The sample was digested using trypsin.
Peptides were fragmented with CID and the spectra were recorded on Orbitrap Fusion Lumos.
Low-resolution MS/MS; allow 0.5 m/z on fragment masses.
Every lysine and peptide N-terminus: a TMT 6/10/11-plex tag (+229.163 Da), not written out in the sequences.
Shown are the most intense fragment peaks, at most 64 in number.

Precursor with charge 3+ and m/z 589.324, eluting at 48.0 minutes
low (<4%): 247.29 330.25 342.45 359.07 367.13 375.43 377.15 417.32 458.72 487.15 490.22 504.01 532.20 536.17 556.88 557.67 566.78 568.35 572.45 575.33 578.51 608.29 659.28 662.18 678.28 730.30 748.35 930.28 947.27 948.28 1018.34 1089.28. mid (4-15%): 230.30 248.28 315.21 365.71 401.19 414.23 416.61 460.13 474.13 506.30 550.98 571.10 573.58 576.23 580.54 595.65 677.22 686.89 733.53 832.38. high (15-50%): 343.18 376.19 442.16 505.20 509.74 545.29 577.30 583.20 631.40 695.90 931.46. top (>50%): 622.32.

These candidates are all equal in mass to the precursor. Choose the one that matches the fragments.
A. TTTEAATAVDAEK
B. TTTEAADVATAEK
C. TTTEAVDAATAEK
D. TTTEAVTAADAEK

Choice C, TTTEAVDAATAEK. Count the b and y ions that match: 5 for A, 9 for B, 11 for C and 7 for D.

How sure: firm
Peak identities: y1 at 376.19 | y2 at 505.20 | y3 at 576.23 | y4 at 677.22 | b6 at 832.38 | b6++ at 416.61 | b7 at 947.27 | b7++ at 474.13 | b8 at 1018.34 | b8++ at 509.74 | b9++ at 545.29 | b10++ at 595.65 | b11++ at 631.40 | b12++ at 695.90 | y5-H2O at 730.30 | y6-H2O++ at 401.19 | y7-H2O++ at 458.72 | y10-H2O++ at 608.29 | b2-H2O at 414.23 | b11-H2O++ at 622.32 | b12-H2O++ at 686.89 | parent-H2O+++ at 583.20 | y1 isotope at 377.15 | y2 isotope at 506.30 | y4 isotope at 678.28 | b7 isotope at 948.28